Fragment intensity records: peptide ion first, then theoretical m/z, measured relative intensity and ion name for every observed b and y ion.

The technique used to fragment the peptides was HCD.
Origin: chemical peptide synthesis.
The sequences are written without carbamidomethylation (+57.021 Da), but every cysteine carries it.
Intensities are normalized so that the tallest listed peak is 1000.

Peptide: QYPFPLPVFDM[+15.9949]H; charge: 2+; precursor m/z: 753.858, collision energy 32
156.077 (140) y1;
292.129 (170) b2;
303.112 (170) y2;
381.168 (130) y6++;
389.182 (90) b3;
418.139 (90) y3;
437.710 (10) y7++;
486.236 (90) y8++;
536.250 (10) b4;
559.771 (40) y9++;
565.208 (220) y4;
608.297 (30) y10++;
664.276 (30) y5;
689.829 (20) y11++;
761.329 (1000) y6;
874.413 (70) y7;
971.466 (580) y8;
1118.534 (60) y9;
1215.587 (180) y10

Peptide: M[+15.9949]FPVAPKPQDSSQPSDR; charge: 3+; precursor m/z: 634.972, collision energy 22
295.111 (240) b2;
474.231 (20) y4;
558.749 (10) y10++;
562.269 (20) b5;
671.323 (80) y12++;
706.842 (80) y13++;
756.376 (40) y14++;
776.353 (10) y7;
804.902 (1000) y15++;
878.437 (20) y16++

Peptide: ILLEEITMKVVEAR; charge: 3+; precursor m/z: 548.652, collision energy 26
227.175 (170) b2;
246.156 (20) y2;
340.259 (10) b3;
467.263 (20) y8++;
474.267 (20) y4;
523.805 (30) y9++;
573.336 (30) y5;
588.326 (60) y10++;
652.848 (200) y11++;
701.430 (30) y6;
709.390 (1000) y12++;
765.932 (260) y13++;
933.519 (30) y8

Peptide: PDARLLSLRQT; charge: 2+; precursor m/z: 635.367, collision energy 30
120.066 (10) y1;
248.124 (10) y2;
511.809 (50) b9++;
529.327 (1000) y9++;
575.838 (20) b10++;
586.841 (10) y10++;
717.425 (30) y6;
830.509 (20) y7

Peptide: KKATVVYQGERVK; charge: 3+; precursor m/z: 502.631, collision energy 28
129.102 (940) b2++;
147.113 (200) y1;
257.197 (70) b2;
294.677 (40) y5++;
314.213 (20) b6++;
358.706 (90) y6++;
395.745 (90) b7++;
402.282 (40) y3;
440.238 (380) y7++;
459.774 (80) b8++;
488.285 (50) b9++;
489.772 (170) y8++;
528.350 (160) b5;
539.306 (70) y9++;
588.346 (790) y5;
589.830 (90) y10++;
625.349 (770) y11++;
627.419 (330) b6;
630.857 (40) b11++;
680.391 (150) b12++;
689.396 (1000) y12++;
716.405 (420) y6;
790.482 (90) b7;
879.468 (270) y7;
978.537 (50) y8

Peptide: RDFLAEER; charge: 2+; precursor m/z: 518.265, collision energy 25
175.119 (353) y1;
272.135 (118) b2;
304.162 (1000) y2;
532.288 (59) b4;
603.325 (118) b5;
732.367 (706) b6;
764.394 (118) y6;
861.410 (177) b7;
879.421 (118) y7

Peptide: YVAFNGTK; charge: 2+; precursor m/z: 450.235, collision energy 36
147.113 (220) y1;
248.160 (230) y2;
263.139 (220) b2;
305.182 (540) y3;
334.176 (20) b3;
419.225 (540) y4;
566.293 (330) y5;
637.330 (1000) y6;
736.399 (190) y7

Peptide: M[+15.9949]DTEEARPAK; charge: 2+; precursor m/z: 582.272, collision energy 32
147.113 (350) y1;
263.070 (980) b2;
315.203 (390) y3;
364.117 (120) b3;
451.241 (670) y8++;
471.304 (140) y4;
508.754 (130) y9++;
542.341 (590) y5;
671.383 (810) y6;
800.426 (810) y7;
849.341 (160) b7;
901.474 (1000) y8;
1016.501 (360) y9

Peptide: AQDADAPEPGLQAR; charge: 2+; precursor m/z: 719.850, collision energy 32
175.119 (40) y1;
200.103 (310) b2;
246.156 (40) y2;
315.130 (330) b3;
374.215 (50) y3;
386.167 (70) b4;
434.238 (40) y8++;
469.756 (10) y9++;
487.299 (10) y4;
501.194 (90) b5;
544.320 (20) y5;
572.231 (50) b6;
641.373 (590) y6;
770.416 (40) y7;
867.468 (1000) y8;
938.505 (310) y9;
1053.532 (180) y10;
1124.569 (80) y11;
1239.596 (180) y12

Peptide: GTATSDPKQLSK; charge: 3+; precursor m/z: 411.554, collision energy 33
147.113 (270) y1;
159.076 (190) b2;
234.145 (210) y2;
302.195 (20) y5++;
331.161 (20) b4;
347.229 (90) y3;
350.721 (1000) y6++;
408.235 (30) y7++;
451.751 (100) y8++;
475.287 (200) y4;
502.275 (190) y9++;
537.793 (120) y10++;
603.382 (240) y5;
700.435 (430) y6;
815.462 (50) y7;
902.494 (90) y8;
1003.542 (10) y9

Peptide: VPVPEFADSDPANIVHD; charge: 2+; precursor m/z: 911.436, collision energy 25
197.128 (488) b2;
271.104 (582) y2;
296.197 (326) b3;
370.172 (209) y3;
483.256 (47) y4;
522.292 (47) b5;
597.299 (23) y5;
669.361 (47) b6;
763.842 (1000) y14++;
765.389 (442) y7;
813.376 (140) y15++;
844.918 (140) b16++;
855.425 (70) b8;
861.902 (93) y16++;
880.416 (47) y8;
967.448 (116) y9;
1057.484 (256) b10;
1082.475 (70) y10;
1153.512 (93) y11;
1300.580 (70) y12;
1339.616 (47) b13;
1452.701 (47) b14;
1526.676 (302) y14;
1551.769 (70) b15;
1625.744 (47) y15

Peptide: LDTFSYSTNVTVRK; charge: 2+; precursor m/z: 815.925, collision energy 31
147.113 (62) y1;
229.118 (413) b2;
303.214 (137) y2;
330.166 (375) b3;
402.282 (75) y3;
452.764 (25) y8++;
477.234 (25) b4;
503.330 (312) y4;
534.296 (38) y9++;
564.266 (75) b5;
577.812 (162) y10++;
602.398 (125) y5;
651.346 (238) y11++;
701.870 (312) y12++;
716.441 (188) y6;
727.330 (25) b6;
759.383 (175) y13++;
817.489 (400) y7;
904.521 (1000) y8;
1067.584 (712) y9;
1154.616 (1000) y10;
1301.685 (225) y11;
1402.733 (88) y12

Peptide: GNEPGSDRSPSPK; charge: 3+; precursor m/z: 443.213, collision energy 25
172.072 (150) b2;
244.166 (30) y2;
301.114 (70) b3;
393.709 (20) y7++;
428.250 (10) y4;
437.225 (20) y8++;
465.736 (230) y9++;
514.262 (1000) y10++;
578.783 (190) y11++

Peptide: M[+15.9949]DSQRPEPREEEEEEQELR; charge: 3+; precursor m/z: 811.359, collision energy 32
175.119 (130) y1;
263.070 (30) b2;
288.203 (280) y2;
417.246 (20) y3;
545.304 (80) y4;
557.259 (10) b9++;
634.261 (20) b5;
674.347 (60) y5;
686.302 (20) b11++;
738.334 (10) y11++;
750.823 (10) b12++;
786.860 (1000) y12++;
803.389 (80) y6;
815.344 (20) b13++;
851.382 (10) y13++;
860.357 (170) b7;
879.865 (30) b14++;
899.908 (220) y14++;
932.432 (60) y7;
944.387 (30) b15++;
1008.416 (30) b16++;
1061.475 (50) y8;
1072.937 (60) b17++;
1190.517 (20) y9;
1319.560 (30) y10